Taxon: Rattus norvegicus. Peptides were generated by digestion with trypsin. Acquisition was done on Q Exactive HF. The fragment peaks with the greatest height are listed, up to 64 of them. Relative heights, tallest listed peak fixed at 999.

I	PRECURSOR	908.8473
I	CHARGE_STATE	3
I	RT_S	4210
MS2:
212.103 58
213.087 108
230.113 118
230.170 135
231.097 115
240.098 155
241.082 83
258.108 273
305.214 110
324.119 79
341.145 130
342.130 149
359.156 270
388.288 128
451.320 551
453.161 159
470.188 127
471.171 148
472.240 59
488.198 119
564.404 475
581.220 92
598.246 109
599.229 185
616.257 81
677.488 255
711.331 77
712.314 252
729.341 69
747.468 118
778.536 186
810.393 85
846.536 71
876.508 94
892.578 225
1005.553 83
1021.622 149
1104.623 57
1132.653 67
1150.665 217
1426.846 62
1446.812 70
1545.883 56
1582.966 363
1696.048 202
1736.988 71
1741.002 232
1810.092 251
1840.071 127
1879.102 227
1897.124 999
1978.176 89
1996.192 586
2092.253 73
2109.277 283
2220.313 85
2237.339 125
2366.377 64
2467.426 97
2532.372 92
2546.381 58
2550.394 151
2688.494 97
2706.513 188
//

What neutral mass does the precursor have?
Computed: 2723.520 Da. Method: (m/z − 1.00728) × 3.

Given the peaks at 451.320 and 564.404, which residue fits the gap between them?
For a gap of 113.084, the match is leucine or isoleucine (L/I), with residue mass 113.084.

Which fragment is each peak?
internal ET-H2O 213.087
a2 230.113
internal ET 231.097
b2-H2O 240.098
b2-NH3 241.082
b2 258.108
whole tag 305.214
b3-H2O 341.145
b3-NH3 342.130
b3 359.156
y1 451.320
b4-H2O 470.188
b4-NH3 471.171
internal TEQL 472.240
b4 488.198
y2 564.404
b5-H2O 598.246
b5-NH3 599.229
b5 616.257
y3 677.488
b6-H2O 711.331
b6-NH3 712.314
b6 729.341
internal SNLK[TMTpro] 747.468
y4 778.536
b7-H2O 810.393
y5 892.578
y6 1021.622
y7-H2O 1132.653
y7 1150.665
y8 1582.966
y9 1696.048
y10 1810.092
y11-H2O 1879.102
y11 1897.124
y12-H2O 1978.176
y12 1996.192
y13-NH3 2092.253
y13 2109.277
y14-NH3 2220.313
y14 2237.339
y15 2366.377
y16 2467.426

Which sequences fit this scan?
QETEQLVSNLK[TMTpro]EENTLLK[TMTpro]
Reliability: confident

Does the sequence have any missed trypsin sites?
1, namely after K11.

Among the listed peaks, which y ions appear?
y1, y2, y3, y4, y5, y6, y7, y8, y9, y10, y11, y12, y13, y14, y15 and y16.

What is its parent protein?
Unconventional myosin-Va (Myo5a, Q9QYF3), residues 1018 to 1035.

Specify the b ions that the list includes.
b2, b3, b4, b5 and b6.